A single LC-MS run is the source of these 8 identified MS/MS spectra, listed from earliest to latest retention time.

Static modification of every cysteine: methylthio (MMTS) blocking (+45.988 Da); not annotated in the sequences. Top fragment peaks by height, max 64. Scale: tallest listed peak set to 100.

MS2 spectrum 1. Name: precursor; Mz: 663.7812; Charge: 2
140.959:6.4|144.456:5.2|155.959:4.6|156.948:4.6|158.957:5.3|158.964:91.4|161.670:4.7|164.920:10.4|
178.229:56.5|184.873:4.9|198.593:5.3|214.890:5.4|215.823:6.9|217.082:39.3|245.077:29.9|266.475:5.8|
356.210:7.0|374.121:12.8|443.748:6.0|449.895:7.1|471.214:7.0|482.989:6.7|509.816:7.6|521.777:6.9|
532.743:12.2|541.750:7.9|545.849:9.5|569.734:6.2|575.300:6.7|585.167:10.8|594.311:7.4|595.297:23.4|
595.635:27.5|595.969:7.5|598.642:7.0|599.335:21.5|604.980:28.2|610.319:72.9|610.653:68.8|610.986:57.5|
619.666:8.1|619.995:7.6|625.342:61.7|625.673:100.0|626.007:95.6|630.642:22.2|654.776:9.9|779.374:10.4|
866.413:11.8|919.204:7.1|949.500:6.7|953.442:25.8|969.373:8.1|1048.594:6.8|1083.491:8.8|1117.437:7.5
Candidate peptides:
1. DEESSDATHHAK (probable)
Elemental formula: C52H79N17O24 | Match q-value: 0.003 | Protein: Nipped-B-like protein (Nipbl, Q6KCD5) | Precursor neutral mass: 1325.548 Da | Order not fixed by the main ion series: D1-E2, D6-K12
Peak annotations: a(2) = 217.082 | b(2) = 245.077 | b(3) = 374.121 | y(10)-H2O^2 = 532.743 | y(10)^2 = 541.750 | y(5)-H2O = 575.300 | precursor-H2O^2 = 654.776 | y(7) = 779.374 | y(8) = 866.413 | y(9) = 953.442

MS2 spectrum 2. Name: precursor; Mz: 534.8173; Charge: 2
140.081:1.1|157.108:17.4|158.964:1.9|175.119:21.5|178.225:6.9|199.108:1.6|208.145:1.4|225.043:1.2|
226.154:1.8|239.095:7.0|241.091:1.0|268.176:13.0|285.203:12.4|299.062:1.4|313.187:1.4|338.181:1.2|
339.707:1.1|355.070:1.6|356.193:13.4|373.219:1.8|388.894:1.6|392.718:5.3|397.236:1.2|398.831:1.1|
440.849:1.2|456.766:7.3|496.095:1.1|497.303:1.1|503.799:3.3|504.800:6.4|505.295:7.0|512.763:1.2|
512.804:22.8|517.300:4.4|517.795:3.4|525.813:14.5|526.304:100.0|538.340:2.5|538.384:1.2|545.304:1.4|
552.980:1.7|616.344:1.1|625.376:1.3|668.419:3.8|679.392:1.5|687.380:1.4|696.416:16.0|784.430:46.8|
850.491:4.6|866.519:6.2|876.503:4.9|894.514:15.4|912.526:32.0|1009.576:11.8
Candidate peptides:
1. RKPAATAPTR (confident)
Elemental formula: C45H81N17O13 | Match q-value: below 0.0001 | Protein: MKIAA3013 protein (Scaf11, Q6ZPE9) | Precursor neutral mass: 1067.620 Da | Order not fixed by the main ion series: none
Peak annotations: y(1)-H2O = 157.108 | y(1) = 175.119 | int PT = 199.108 | int KP = 226.154 | b(2)-NH3 = 268.176 | b(2) = 285.203 | b(7)-H2O^2 = 339.707 | y(3)-NH3 = 356.193 | y(3) = 373.219 | y(8)^2 = 392.718 | b(8)^2 = 397.236 | y(9)^2 = 456.766 | precursor-H2O^2 = 525.813 | precursor-NH3^2 = 526.304 | y(5) = 545.304 | y(6) = 616.344 | b(6) = 625.376 | a(7) = 668.419 | b(7)-NH3 = 679.392 | y(7) = 687.380 | b(7) = 696.416 | y(8) = 784.430 | a(9) = 866.519 | b(9)-H2O = 876.503 | b(9) = 894.514 | y(9) = 912.526

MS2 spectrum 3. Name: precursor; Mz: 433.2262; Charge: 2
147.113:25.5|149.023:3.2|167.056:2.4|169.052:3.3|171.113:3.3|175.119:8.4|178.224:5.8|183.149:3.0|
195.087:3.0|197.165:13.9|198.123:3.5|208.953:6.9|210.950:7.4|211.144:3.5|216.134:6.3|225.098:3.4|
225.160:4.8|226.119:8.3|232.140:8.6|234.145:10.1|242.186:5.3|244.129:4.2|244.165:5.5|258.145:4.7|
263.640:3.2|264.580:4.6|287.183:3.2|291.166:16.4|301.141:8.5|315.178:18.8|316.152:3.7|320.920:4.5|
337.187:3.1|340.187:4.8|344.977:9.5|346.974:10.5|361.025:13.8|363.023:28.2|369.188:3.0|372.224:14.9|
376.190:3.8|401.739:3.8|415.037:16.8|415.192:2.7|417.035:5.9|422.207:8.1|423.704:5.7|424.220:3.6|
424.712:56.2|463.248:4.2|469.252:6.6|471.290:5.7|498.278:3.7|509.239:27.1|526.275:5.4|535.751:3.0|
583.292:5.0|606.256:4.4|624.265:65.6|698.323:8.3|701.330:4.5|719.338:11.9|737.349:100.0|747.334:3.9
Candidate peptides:
1. KLDSMGSK (confident)
Elemental formula: C35H64N10O13S | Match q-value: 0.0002 | Protein: Protein polybromo-1 (Pbrm1, D3Z3R4) | Precursor neutral mass: 864.438 Da | Order not fixed by the main ion series: none
Peak annotations: y(1) = 147.113 | y(2)-H2O = 216.134 | b(2)-NH3 = 225.160 | y(2) = 234.145 | b(2) = 242.186 | y(3) = 291.166 | int LDS = 316.152 | b(3)-NH3 = 340.187 | y(4) = 422.207 | precursor-H2O^2 = 424.220 | precursor-NH3^2 = 424.712 | y(5) = 509.239 | y(6)-H2O = 606.256 | y(6) = 624.265 | b(7)-H2O = 701.330 | b(7) = 719.338 | y(7) = 737.349

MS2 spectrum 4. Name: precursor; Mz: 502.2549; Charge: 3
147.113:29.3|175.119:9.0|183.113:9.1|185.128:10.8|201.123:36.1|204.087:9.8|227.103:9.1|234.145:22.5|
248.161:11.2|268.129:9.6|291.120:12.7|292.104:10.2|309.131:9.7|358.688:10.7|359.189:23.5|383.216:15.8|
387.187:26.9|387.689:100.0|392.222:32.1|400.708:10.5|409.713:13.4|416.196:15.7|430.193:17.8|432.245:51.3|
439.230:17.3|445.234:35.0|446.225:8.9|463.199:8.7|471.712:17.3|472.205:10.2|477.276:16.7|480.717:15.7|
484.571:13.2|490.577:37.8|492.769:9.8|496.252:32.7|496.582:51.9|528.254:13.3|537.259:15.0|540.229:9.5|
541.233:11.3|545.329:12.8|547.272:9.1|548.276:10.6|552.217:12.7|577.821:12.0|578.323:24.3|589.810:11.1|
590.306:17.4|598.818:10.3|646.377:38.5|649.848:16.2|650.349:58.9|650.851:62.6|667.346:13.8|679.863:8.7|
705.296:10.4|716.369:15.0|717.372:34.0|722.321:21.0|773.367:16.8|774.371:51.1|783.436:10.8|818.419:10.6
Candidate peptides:
1. GNHQDGLHTLPSTK (confident)
Elemental formula: C63H101N21O22 | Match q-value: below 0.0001 | Protein: Bromodomain PHD finger transcription factor (Bptf, A2A654) | Precursor neutral mass: 1503.743 Da | Order not fixed by the main ion series: G1-N2, Q4-D5, G6-L7, P11-S12
Peak annotations: y(1) = 147.113 | y(2) = 248.161 | b(3)-H2O = 291.120 | b(3)-NH3 = 292.104 | b(3) = 309.131 | y(7)-H2O^2 = 383.216 | y(7)^2 = 392.222 | b(8)^2 = 430.193 | y(4) = 432.245 | y(12)^3 = 445.234 | b(9)-H2O^2 = 471.712 | b(9)-NH3^2 = 472.205 | y(9)^2 = 477.276 | b(9)^2 = 480.717 | precursor-H2O^3 = 496.252 | precursor-NH3^3 = 496.582 | b(10)-H2O^2 = 528.254 | b(10)^2 = 537.259 | y(5) = 545.329 | b(5) = 552.217 | y(11)-H2O^2 = 589.810 | y(11)-NH3^2 = 590.306 | y(11)^2 = 598.818 | y(6) = 646.377 | y(12)^2 = 667.346 | b(7)-NH3 = 705.296 | b(7) = 722.321 | y(7) = 783.436

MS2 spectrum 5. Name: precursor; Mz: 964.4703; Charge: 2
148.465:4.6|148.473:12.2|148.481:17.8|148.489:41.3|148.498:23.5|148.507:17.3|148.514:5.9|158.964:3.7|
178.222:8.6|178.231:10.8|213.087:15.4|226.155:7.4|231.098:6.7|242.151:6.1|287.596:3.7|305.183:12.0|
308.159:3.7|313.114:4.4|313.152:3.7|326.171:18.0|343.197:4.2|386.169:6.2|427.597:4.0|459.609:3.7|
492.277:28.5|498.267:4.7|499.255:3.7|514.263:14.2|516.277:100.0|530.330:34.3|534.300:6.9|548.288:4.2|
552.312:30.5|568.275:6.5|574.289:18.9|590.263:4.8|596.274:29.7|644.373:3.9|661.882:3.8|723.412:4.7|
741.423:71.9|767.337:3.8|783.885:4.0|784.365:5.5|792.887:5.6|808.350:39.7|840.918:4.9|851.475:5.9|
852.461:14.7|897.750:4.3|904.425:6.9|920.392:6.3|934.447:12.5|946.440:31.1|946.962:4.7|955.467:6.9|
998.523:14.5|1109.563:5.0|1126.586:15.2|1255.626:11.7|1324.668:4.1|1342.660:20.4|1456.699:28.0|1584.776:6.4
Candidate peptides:
1. ETLQNSEQEQPKPNTGK (confident)
Elemental formula: C79H130N24O32 | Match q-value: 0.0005 | Protein: Leucine-rich repeat flightless-interacting protein 1 (Lrrfip1, Q3UZ39) | Precursor neutral mass: 1926.926 Da | Order not fixed by the main ion series: E1-T2, E9-Q10, P13-N14, T15-K17
Peak annotations: b(2)-H2O = 213.087 | int PK = 226.155 | b(2) = 231.098 | int LQ = 242.151 | y(3) = 305.183 | int PNT = 313.152 | b(3)-H2O = 326.171 | int TLQ = 343.197 | int QEQ = 386.169 | y(5)-H2O = 498.267 | y(5)-NH3 = 499.255 | y(5) = 516.277 | b(5)-H2O = 568.275 | y(6) = 644.373 | y(7)-H2O = 723.412 | y(7) = 741.423 | y(14)-H2O^2 = 783.885 | y(14)-NH3^2 = 784.365 | y(14)^2 = 792.887 | y(15)-NH3^2 = 840.918 | y(8)-H2O = 851.475 | y(8)-NH3 = 852.461 | precursor-H2O^2 = 955.467 | y(9) = 998.523 | y(10)-NH3 = 1109.563 | y(10) = 1126.586 | y(11) = 1255.626 | y(12)-H2O = 1324.668 | y(12) = 1342.660 | y(13) = 1456.699 | y(14) = 1584.776

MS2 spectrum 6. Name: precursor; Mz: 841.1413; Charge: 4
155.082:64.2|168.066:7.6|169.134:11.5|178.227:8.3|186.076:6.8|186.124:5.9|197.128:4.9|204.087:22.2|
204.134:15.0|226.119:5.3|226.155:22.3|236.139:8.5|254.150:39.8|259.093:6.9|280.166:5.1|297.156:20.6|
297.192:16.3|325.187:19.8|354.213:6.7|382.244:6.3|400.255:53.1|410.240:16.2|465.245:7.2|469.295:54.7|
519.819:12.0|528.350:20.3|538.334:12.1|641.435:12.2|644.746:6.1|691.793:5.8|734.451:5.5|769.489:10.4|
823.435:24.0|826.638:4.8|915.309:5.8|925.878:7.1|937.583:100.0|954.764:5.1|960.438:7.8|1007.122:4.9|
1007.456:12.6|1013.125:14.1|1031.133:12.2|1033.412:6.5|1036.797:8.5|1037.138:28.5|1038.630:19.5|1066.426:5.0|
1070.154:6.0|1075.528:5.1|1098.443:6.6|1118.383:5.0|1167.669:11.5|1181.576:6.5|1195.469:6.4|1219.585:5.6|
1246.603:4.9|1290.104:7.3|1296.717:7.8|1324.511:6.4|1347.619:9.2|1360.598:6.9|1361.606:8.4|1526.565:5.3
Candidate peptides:
1. GPVAGTGEDSESSSKEESDSEEETPAQIKPVGK (probable)
Elemental formula: C137H221N37O61 | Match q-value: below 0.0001 | Protein: Treacle protein (Tcof1, O08784) | Precursor neutral mass: 3360.536 Da | Order not fixed by the main ion series: G1-P2, G5-T6, G7-E11, S12-E21, P25-A26, P30-V31, G32-K33
Peak annotations: b(2) = 155.082 | int PV-CO = 169.134 | y(2)-H2O = 186.124 | int PV = 197.128 | y(2) = 204.134 | a(3) = 226.155 | b(3)-H2O = 236.139 | b(3) = 254.150 | int EE = 259.093 | int PAQ = 297.156 | a(4) = 297.192 | b(4) = 325.187 | y(4)-H2O = 382.244 | y(4) = 400.255 | int PAQI = 410.240 | b(6)-H2O = 465.245 | y(9)^2 = 469.295 | y(10)^2 = 519.819 | y(5) = 528.350 | int PAQIK = 538.334 | y(6) = 641.435 | y(7) = 769.489 | y(9) = 937.583 | y(27)^3 = 960.438 | y(29)^3 = 1013.125 | b(21)^2 = 1033.412 | y(30)^3 = 1036.797 | y(30)^3 13C = 1037.138 | y(10) = 1038.630 | y(11) = 1167.669 | y(22)^2 = 1181.576 | y(12) = 1296.717

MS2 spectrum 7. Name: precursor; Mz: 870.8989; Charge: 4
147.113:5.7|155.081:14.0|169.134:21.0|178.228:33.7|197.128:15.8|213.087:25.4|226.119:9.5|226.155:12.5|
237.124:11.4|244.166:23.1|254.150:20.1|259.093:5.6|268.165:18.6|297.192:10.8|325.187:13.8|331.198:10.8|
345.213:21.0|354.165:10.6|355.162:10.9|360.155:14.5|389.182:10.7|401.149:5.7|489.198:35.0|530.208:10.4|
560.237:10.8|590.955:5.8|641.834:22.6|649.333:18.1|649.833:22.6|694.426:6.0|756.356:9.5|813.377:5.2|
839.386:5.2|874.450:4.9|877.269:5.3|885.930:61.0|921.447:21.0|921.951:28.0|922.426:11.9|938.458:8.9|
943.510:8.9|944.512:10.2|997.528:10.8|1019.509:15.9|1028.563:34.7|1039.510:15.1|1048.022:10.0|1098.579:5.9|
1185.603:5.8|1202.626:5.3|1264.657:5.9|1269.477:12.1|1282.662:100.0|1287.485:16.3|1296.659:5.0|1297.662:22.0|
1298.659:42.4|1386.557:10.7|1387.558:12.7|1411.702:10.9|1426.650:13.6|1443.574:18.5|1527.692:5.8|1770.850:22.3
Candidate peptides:
1. TYKPSTEDCESVGPVAPDFEPSTSTDHLVTPK (probable)
Elemental formula: C150H230N36O55S2 | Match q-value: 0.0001 | Protein: Mediator of DNA damage checkpoint protein 1 (Mdc1, Q5PSV9) | Precursor neutral mass: 3479.566 Da | Order not fixed by the main ion series: T1-S11, P14-V15, P17-F19, S24-D26, H27-V29
Peak annotations: y(1) = 147.113 | int GP = 155.081 | int PV-CO = 169.134 | int PV = 197.128 | int PD = 213.087 | y(2)-H2O = 226.155 | a(2) = 237.124 | y(2) = 244.166 | int VGP = 254.150 | int PVA = 268.165 | int GPVA = 325.187 | y(3) = 345.213 | int PDF = 360.155 | int PDFE = 489.198 | int PSTED = 530.208 | y(16)^3 = 590.955 | y(12)^2 = 641.834 | y(6) = 694.426 | y(16)^2 = 885.930 | y(17)^2 = 921.447 | y(17)^2 13C = 921.951 | y(9) = 997.528 | y(19)^2 = 1019.509 | y(20)-NH3^2 = 1039.510 | y(20)^2 = 1048.022 | y(10) = 1098.579 | y(11) = 1185.603 | y(12)-H2O = 1264.657 | b(11)-H2O = 1269.477 | y(12) = 1282.662 | b(11) = 1287.485 | b(12) = 1386.557 | b(12) 13C = 1387.558 | y(13) = 1411.702 | b(13) = 1443.574 | y(16) = 1770.850

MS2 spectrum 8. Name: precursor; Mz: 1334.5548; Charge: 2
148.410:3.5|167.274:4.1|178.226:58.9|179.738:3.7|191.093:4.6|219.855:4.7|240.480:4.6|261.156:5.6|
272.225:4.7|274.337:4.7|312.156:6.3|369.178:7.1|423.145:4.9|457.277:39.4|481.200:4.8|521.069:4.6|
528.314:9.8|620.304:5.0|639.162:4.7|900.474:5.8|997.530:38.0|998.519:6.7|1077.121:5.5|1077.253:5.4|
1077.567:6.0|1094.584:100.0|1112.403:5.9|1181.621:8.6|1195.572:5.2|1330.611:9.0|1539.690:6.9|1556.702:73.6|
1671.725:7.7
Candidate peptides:
1. EAYSGCSGPVDPECSPPPSTSAPVNK (probable)
Elemental formula: C110H170N28O41S4 | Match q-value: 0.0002 | Protein: Actin filament-associated protein 1 (Afap1, Q80YS6) | Precursor neutral mass: 2667.095 Da | Order not fixed by the main ion series: E1-V10, P12-E13, P18-S21, P23-V24, N25-K26
Peak annotations: y(2) = 261.156 | int PVD = 312.156 | int GPVD = 369.178 | y(4) = 457.277 | y(5) = 528.314 | y(9) = 900.474 | y(10) = 997.530 | y(11)-NH3 = 1077.567 | y(11) = 1094.584 | b(11) = 1112.403 | y(12) = 1181.621 | y(13) = 1330.611 | y(15)-NH3 = 1539.690 | y(15) = 1556.702 | y(16) = 1671.725

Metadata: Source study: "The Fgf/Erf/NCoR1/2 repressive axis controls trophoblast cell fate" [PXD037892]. organism=Mus musculus. The protein sample was treated with trypsin for digestion. Spectra were acquired by HCD fragmentation.